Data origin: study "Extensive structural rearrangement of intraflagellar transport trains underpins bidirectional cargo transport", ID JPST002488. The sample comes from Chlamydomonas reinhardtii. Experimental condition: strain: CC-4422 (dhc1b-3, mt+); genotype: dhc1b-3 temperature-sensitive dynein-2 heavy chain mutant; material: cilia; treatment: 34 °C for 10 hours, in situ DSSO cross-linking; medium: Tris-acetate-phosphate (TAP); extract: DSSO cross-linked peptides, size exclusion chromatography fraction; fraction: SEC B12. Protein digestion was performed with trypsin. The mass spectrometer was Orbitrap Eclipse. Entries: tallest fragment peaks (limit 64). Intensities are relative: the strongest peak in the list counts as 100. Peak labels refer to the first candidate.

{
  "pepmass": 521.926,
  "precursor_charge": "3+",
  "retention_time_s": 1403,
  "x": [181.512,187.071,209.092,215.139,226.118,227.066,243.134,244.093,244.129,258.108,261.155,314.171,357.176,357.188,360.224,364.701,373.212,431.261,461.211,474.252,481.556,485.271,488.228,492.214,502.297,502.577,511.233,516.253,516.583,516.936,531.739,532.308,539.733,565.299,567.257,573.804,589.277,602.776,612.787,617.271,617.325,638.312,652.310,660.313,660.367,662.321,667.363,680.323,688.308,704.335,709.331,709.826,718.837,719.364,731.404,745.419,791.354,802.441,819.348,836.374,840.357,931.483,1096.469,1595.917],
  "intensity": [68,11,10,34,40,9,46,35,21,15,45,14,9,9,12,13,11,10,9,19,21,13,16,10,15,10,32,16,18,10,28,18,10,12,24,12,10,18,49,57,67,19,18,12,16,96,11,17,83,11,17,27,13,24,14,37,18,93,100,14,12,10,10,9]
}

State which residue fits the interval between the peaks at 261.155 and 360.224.
The residue mass of valine (V) is 99.068, which matches the gap of 99.069.

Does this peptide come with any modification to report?
Modifications to report: none.

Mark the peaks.
  261.155 y(2)+ +NK
  360.224 y(3)+ +V
  431.261 y(4)+ +A
  502.297 y(5)+ +A
  617.325 y(6)+ +D
  745.419 y(7)+ +K
  373.212 y(7)++
  474.252 y(9)++ +AM
  704.335 y(13)++
  357.188 b(3)+ +RAE
  488.228 b(4)+ +M
  617.271 b(5)+ +E
  688.308 b(6)+ +A
  819.348 b(7)+ +M
  531.739 b(9)++ +KD
  567.257 b(10)++ +A
  602.776 b(11)++ +A
  652.310 b(12)++ +V
  709.331 b(13)++ +N
  244.129 y(2)-NH3+
  485.271 y(5)-NH3+
  364.701 y(7)-NH3++
  589.277 a(5)+
  660.313 a(6)+
  791.354 a(7)+
  516.253 p-NH3+++
  187.071 internal DA
  258.108 internal DAA
  357.176 internal DAAV
  516.583 p-NH3+++ isotope
  709.826 b(13)++ isotope

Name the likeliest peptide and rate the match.
RAEMEAMKDAAVNK
Conf.: very high
Probably co-isolated: DQVKQQC[Carbamidomethyl]DAEFAK, charge 3, m/z 522.91; its peaks: b(2)+ 244.093, y(5)+ 565.299, y(6)+ 680.323, y(7)+ 840.357, y(9)+ 1096.469